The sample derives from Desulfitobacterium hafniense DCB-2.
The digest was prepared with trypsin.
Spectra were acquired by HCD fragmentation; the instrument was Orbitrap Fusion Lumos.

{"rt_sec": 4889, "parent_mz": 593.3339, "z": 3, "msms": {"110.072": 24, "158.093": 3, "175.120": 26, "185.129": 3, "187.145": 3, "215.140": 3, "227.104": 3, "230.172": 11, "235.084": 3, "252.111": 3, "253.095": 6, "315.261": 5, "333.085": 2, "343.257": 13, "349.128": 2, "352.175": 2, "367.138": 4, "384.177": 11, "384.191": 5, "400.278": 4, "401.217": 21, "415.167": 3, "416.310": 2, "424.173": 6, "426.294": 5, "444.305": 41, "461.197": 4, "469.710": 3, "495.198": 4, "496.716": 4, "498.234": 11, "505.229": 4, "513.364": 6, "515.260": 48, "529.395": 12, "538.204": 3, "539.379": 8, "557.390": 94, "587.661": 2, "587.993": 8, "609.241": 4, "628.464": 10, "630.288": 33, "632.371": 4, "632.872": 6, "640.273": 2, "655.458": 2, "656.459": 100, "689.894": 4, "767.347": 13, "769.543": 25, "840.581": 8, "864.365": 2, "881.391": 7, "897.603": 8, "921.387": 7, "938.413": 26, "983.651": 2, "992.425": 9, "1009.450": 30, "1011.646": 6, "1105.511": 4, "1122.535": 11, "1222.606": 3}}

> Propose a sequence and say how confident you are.
[+229.1629]-LTLVIAGNHDNPER (confident, 99%)

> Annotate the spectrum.
110.072 → imm(H)
158.093 → y1-NH3
175.120 → y1
185.129 → int(IA)
187.145 → int(TL-CO)
215.140 → int(TL)
227.104 → int(PE)
230.172 → whole tag
252.111 → int(NH)
253.095 → int(HD)
315.261 → a1
343.257 → b1
367.138 → int(NHD)
384.177 → y6^2
384.191 → y3-NH3
401.217 → y3
416.310 → a2
426.294 → b2-H2O
444.305 → b2
461.197 → y8-NH3^2
469.710 → y8^2
496.716 → y9-NH3^2
498.234 → y4-NH3
505.229 → y9^2
515.260 → y4
529.395 → a3
539.379 → b3-H2O
557.390 → b3
587.661 → parent-NH3^3
628.464 → a4
630.288 → y5
632.371 → b10^2
632.872 → b10^2 M+1
656.459 → b4
767.347 → y6
769.543 → b5
840.581 → b6
864.365 → y7-NH3
881.391 → y7
897.603 → b7
921.387 → y8-NH3
938.413 → y8
983.651 → a8
992.425 → y9-NH3
1009.450 → y9
1011.646 → b8
1105.511 → y10-NH3
1122.535 → y10

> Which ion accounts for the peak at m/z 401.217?
m/z 401.217 corresponds to y3, i.e. the last 3 residues (PER), charge 1+.